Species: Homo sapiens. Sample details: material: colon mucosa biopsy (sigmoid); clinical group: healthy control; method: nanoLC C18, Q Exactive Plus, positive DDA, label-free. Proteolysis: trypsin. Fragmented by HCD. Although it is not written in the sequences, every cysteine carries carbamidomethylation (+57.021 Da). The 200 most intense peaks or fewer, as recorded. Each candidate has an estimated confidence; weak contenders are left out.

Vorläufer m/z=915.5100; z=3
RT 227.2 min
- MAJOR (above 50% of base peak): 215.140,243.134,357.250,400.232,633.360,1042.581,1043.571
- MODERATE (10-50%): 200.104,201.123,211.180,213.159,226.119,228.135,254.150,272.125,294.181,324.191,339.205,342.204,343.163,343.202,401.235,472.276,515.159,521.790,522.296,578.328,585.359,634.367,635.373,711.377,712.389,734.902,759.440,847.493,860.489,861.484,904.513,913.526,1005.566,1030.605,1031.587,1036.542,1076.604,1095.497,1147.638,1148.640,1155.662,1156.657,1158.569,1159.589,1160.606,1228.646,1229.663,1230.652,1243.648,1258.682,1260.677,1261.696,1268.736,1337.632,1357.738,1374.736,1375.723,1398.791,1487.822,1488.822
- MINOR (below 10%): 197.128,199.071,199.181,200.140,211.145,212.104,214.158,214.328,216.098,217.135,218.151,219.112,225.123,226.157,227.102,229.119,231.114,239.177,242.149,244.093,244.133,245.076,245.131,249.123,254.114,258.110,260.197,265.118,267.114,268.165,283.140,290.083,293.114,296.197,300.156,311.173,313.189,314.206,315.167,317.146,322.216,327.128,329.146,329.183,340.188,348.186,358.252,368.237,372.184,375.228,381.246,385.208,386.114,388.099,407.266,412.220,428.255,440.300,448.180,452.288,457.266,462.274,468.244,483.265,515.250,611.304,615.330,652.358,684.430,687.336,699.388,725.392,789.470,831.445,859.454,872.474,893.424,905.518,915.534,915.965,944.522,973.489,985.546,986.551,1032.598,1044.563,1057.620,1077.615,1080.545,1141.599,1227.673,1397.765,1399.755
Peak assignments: 260.197 -> y2, 357.250 -> y3, 472.276 -> y4, 585.359 -> y5, 684.430 -> y6, 847.493 -> y7, 904.513 -> y8, 1005.566 -> y9, 1076.604 -> y10, 1147.638 -> y11, 440.300 -> b4, 913.526 -> b9, 457.266 -> b9²⁺, 1042.581 -> b10, 521.790 -> b10²⁺, 1155.662 -> b11, 578.328 -> b11²⁺, 1268.736 -> b12, 1397.765 -> b13, 699.388 -> b13²⁺, 734.902 -> b14²⁺, 1258.682 -> y12-NH3, 339.205 -> b7-H2O²⁺, 329.146 -> internal EAQ, 358.252 -> y3 iso1, 522.296 -> b10²⁺ iso1, 905.518 -> y8 iso1, 1077.615 -> y10 iso1, 1148.640 -> y11 iso1, 1156.657 -> b11 iso1
Top candidate: GIIRPGTAFELLEAQAATGYVIDPIK via the M+1 peak (very likely, 90%)
PTMs: none | Elemental formula: C126H203N31O37 | Cleavages seen: 17 of 25 | Residues whose order the peaks leave open: G1-R4, P5-F9, I25-K26